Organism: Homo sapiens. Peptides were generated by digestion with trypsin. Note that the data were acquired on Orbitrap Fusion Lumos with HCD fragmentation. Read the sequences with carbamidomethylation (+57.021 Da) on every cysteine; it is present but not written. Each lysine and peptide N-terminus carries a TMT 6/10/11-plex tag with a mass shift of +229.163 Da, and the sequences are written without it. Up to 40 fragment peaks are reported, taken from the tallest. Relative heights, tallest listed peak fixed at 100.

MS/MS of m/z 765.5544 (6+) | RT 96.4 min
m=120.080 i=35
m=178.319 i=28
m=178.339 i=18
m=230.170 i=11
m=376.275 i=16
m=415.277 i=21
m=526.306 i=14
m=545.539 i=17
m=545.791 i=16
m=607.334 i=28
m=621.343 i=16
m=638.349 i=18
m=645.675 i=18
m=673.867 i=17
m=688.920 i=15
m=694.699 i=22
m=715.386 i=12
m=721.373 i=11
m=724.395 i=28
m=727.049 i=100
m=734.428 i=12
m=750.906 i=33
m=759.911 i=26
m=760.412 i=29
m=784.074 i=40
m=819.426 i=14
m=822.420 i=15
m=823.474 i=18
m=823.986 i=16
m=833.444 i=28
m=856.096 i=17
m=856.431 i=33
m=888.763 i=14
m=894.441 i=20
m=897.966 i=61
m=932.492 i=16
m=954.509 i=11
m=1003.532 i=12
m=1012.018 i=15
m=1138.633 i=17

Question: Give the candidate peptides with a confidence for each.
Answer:
1. DLYLASVFHATAFELDTDGNPFDQDIYGREELRSPK | 99%

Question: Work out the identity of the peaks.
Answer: y16 3+ (727.049), b14 2+ (897.966), y18 3+ (784.074), F immonium (120.080), y20 3+ 13C (856.431), b12-H2O 2+ (750.906), b12 2+ 13C (760.412), y13 3+ (607.334), b13 2+ (833.444), b11 2+ (724.395), b12 2+ (759.911), y15 3+ (694.699), y5 2+ (415.277), y21 3+ (894.441), b9 2+ (638.349), y14 3+ (645.675), b8 (1138.633), y20 3+ (856.096), b10 2+ (673.867), y1 (376.275), b3 (621.343), b16 2+ (1012.018), y19 3+ (822.420), y11 3+ (526.306), b11-H2O 2+ (715.386), b4 (734.428), b15 2+ (954.509), intact tag (230.170)

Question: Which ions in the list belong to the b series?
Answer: b3, b4, b8, b9, b10, b11, b12, b13, b14, b15 and b16.

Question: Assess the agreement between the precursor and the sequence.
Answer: Against the calculated m/z of 765.5567, the error is -3.0 ppm.